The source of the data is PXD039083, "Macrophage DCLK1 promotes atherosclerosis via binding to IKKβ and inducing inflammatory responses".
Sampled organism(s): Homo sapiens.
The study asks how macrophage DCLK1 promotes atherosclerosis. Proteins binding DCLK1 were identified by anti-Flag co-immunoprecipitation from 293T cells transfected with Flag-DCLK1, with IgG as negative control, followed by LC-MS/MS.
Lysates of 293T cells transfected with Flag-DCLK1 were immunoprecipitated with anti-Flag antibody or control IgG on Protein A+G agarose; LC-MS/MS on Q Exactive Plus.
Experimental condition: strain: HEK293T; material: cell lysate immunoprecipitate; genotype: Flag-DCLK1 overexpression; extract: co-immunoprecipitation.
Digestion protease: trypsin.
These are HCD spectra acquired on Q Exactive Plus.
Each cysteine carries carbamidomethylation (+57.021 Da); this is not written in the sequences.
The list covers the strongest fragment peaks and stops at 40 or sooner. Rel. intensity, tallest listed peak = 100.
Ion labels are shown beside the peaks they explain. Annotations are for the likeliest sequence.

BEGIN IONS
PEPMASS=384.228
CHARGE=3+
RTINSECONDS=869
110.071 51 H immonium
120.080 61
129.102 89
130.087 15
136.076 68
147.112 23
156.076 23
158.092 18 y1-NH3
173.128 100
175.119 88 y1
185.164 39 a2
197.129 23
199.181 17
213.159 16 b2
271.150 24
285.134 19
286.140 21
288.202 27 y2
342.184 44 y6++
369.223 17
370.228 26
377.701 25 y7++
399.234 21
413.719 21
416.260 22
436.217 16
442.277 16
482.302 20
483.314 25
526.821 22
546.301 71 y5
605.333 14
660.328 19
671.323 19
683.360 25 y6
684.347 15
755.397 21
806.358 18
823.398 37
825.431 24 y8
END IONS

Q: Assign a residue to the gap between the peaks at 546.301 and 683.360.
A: The step is 137.059; histidine (H) has residue mass 137.059 and matches it.

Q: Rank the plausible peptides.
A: VLIAAHGNSLR
Probability: 99%

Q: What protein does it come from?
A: Phosphoglycerate mutase 2 (PGAM2, P15259), residues 181 to 191 (shared; other genes: 1).

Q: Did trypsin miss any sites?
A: The peptide contains none.

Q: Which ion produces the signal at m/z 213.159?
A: The annotation at m/z 213.159 is b2, which stands for the first 2 residues (VL), charge 1+.